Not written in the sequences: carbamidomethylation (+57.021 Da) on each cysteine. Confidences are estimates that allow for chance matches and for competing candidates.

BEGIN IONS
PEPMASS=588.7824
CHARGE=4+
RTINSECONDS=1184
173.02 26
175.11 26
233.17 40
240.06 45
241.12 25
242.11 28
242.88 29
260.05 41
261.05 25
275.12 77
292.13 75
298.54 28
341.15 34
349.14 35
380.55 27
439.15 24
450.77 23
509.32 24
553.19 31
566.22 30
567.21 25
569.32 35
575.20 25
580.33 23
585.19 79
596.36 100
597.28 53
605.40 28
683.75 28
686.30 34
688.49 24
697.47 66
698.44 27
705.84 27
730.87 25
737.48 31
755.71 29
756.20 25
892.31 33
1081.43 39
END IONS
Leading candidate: EMEKGEFDDKEAFVTSAYKK
ID confidence: highly likely, 90%
Other candidates: none
Mods: none | Formula: C104H158N24O36S | Precursor mass error: +0.6 ppm | Bonds covered: 8 of 19 | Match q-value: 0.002 | Protein: Nuclear speckle splicing regulatory protein 1 (NSRP1, Q9H0G5) | Location: 131-150 | Species: Homo sapiens | Neutral mass: 2351.100 Da | Order not shown by the fragments: E1-K4, E6-D9, E11-V14, A17-Y18
Labelled peaks: a2 (233.17); b4++ (260.05); y2 (275.12); y6++ (349.14); y4 (509.32); b5 (575.20); y5 (596.36); b10++ (605.40); b6-H2O (686.30); y6 (697.47); y6 13C (698.44); b9 (1081.43)

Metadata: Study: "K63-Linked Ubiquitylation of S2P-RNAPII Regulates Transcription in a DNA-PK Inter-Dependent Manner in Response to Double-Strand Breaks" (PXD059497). In terms of species, the sample is from Homo sapiens. Sample conditions: strain: U2OS; material: cell lysate immunoprecipitate; treatment: neocarzinostatin; time: 2 h; antibody: control IgG; extract: immunoprecipitation, on-bead digestion. For digestion, trypsin was used. Note that the data were acquired on Orbitrap Fusion Lumos with HCD fragmentation. Low-resolution MS/MS; allow 0.5 m/z on fragment masses.